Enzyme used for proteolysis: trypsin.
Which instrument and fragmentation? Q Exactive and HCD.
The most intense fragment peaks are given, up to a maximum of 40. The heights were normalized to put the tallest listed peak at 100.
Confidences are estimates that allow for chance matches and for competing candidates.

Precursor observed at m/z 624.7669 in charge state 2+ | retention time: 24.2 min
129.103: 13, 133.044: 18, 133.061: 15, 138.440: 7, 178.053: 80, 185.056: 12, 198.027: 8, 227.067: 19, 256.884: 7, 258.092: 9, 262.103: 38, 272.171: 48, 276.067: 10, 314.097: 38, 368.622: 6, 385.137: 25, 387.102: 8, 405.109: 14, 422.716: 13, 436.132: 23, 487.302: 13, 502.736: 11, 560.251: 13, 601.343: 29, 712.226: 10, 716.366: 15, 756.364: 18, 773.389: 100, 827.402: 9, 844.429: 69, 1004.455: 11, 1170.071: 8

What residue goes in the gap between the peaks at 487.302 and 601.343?
Subtraction gives 114.041, which matches the residue mass of asparagine (N) (114.043).

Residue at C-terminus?
Arginine, R.

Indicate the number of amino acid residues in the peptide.
Peptide length = 11 residues.

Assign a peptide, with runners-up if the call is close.
1. (ac)-SDC(cam)AGDNSKPR, probability 99%

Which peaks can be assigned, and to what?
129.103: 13 unknown, 133.044: 18 imm(C(cam)), 133.061: 15 unknown, 138.440: 7 unknown, 178.053: 80 unknown, 185.056: 12 unknown, 198.027: 8 unknown, 227.067: 19 b2-H2O, 256.884: 7 unknown, 258.092: 9 unknown, 262.103: 38 unknown, 272.171: 48 y2, 276.067: 10 internal DC(cam), 314.097: 38 unknown, 368.622: 6 unknown, 385.137: 25 unknown, 387.102: 8 b3-H2O, 405.109: 14 b3, 422.716: 13 y8++, 436.132: 23 unknown, 487.302: 13 y4, 502.736: 11 y9++, 560.251: 13 y10++, 601.343: 29 y5, 712.226: 10 unknown, 716.366: 15 y6, 756.364: 18 y7-NH3, 773.389: 100 y7, 827.402: 9 y8-NH3, 844.429: 69 y8, 1004.455: 11 y9, 1170.071: 8 unknown

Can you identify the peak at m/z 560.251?
m/z 560.251 is due to y10++, that is, the last 10 residues (DCAGDNSKPR), charge 2+.

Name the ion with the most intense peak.
m/z: 773.389 | Ion: y7 | Description: the last 7 residues (GDNSKPR), charge 1+